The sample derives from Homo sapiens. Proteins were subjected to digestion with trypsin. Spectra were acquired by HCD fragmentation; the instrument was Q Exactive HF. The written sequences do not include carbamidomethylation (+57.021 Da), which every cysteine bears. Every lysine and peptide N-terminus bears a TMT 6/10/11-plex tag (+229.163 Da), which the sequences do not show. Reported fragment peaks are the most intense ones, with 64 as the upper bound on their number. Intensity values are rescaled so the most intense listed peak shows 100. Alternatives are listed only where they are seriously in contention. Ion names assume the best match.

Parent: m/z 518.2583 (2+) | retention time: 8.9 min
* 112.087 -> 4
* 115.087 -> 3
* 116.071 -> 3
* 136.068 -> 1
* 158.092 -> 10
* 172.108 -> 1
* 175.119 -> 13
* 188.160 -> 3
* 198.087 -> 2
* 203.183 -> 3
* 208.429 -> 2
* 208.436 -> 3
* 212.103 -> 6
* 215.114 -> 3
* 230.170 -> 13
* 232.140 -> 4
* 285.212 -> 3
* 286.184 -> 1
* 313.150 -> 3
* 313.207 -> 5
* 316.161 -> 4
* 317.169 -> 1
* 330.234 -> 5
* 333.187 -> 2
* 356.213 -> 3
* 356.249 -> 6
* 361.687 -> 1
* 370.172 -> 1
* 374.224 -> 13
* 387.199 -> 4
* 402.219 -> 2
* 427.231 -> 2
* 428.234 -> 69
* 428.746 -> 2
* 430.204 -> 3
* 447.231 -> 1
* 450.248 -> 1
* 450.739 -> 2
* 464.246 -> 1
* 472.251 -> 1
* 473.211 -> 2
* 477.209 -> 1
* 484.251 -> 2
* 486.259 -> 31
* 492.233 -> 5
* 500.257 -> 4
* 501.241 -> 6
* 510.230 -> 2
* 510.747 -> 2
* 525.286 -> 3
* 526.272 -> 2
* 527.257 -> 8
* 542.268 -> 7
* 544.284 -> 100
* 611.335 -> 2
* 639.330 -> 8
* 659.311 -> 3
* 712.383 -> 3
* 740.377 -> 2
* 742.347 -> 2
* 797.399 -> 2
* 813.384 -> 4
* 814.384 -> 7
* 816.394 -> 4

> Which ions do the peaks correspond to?
y1 (175.119), y2 (232.140), y3 (333.187), y4 (447.231), y5 (544.284), y6 (659.311), b2 (492.233), y1-NH3 (158.092), y2-NH3 (215.114), y3-NH3 (316.161), y4-NH3 (430.204), y5-H2O (526.272), y5-NH3 (527.257), b2-CH4SO (428.234), b3-CH4SO (525.286), b4-CH4SO (639.330), b5-CH4SO (740.377), b6-CH4SO (797.399), precursor-CH4SO^2 (486.259), internal PNT (313.150), internal PNTG (370.172), imm(R-NH3) (112.087), whole tag (230.170)

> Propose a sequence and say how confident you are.
M[Oxidation]DPNTGR
Estimated confidence: near certain, 99%
Runners-up: none close

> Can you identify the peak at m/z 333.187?
mz=333.187; ion=y3; description=the last 3 residues (TGR), charge 1+